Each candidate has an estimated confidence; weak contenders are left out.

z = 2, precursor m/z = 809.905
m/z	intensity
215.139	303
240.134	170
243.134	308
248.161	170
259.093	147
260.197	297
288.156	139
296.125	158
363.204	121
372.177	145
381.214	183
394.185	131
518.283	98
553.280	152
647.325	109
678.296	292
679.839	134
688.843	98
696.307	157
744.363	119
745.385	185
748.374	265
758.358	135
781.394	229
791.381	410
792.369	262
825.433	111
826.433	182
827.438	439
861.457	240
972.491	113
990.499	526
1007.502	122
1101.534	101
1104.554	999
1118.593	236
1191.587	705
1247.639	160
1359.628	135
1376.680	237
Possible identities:
1. IEEEKELTEEELK [secure, 99%]
Elemental formula: C69H115N15O29 | Share of listed intensity explained: 42% | Cleavages seen: 9 of 12 | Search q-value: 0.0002 | Observed mass: 1617.795 Da | Residues whose order the peaks leave open: I1-E2, L12-K13
What each peak is: 215.139: a2, 243.134: b2, 259.093: internal-EE, 260.197: y2, 372.177: b3, 518.283: y4, 647.325: y5, 679.839: y11-H2O^2, 688.843: y11^2, 744.363: y12-H2O^2, 748.374: y6, 758.358: b6, 861.457: y7, 972.491: b8, 990.499: y8, 1101.534: b9, 1118.593: y9, 1247.639: y10, 1359.628: b11, 1376.680: y11

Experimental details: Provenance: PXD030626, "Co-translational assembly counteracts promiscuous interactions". Taxon: Saccharomyces cerevisiae. The sample: material: affinity pull-down eluate. The sample was digested using trypsin. Acquired on Orbitrap Fusion Lumos. The peak lists were processed by MaxQuant, which moves fragments of known charge to their 1+ m/z.